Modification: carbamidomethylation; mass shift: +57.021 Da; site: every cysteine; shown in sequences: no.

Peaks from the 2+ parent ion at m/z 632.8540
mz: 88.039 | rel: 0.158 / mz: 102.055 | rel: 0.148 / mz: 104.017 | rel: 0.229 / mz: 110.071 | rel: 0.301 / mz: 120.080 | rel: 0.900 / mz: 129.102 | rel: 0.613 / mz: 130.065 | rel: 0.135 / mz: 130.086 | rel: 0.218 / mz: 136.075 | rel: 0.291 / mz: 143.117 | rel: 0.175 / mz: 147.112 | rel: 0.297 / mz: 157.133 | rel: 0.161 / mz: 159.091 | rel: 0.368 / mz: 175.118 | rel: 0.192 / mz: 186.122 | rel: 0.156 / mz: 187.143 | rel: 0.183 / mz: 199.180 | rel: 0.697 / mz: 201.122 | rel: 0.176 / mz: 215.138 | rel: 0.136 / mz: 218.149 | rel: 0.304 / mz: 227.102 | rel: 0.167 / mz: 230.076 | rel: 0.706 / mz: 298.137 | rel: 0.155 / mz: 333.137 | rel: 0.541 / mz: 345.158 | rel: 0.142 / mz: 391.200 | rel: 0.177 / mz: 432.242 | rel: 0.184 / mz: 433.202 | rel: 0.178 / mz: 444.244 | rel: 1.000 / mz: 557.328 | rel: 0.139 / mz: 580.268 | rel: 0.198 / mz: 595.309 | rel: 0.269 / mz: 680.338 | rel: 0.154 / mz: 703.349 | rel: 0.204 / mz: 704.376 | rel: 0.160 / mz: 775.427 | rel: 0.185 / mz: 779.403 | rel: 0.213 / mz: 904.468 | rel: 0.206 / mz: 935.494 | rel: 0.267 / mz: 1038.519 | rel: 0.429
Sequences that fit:
* LIGGMVVYIGDK: 90%
Modifications: none
Precursor mass error: +3.0 ppm
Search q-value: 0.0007
From protein: Oligomycin sensitivity conferral protein (MEDL_12134, A0A8S3QNZ0)
Neutral mass: 1263.693 Da
Matched peaks:
88.039 imm. D
129.102 y(1)-H2O
130.086 y(1)-NH3
136.075 imm. Y
147.112 y(1)
199.180 a(2)
345.158 GGMV internal
432.242 y(4)
595.309 y(5)
775.427 y(7)-H2O
1038.519 y(10)

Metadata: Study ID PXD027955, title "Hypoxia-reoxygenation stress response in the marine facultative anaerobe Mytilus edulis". Sample from Mytilus edulis. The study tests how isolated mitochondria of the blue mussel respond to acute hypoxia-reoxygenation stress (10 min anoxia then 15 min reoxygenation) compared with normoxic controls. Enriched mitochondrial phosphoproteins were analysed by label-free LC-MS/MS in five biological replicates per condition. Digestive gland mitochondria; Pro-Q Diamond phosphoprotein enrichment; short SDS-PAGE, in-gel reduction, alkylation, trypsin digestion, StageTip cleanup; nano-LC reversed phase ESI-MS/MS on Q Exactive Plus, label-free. The sample: material: digestive gland mitochondria; extract: phosphoprotein enrichment; treatment: normoxic control. Proteins were subjected to digestion with trypsin.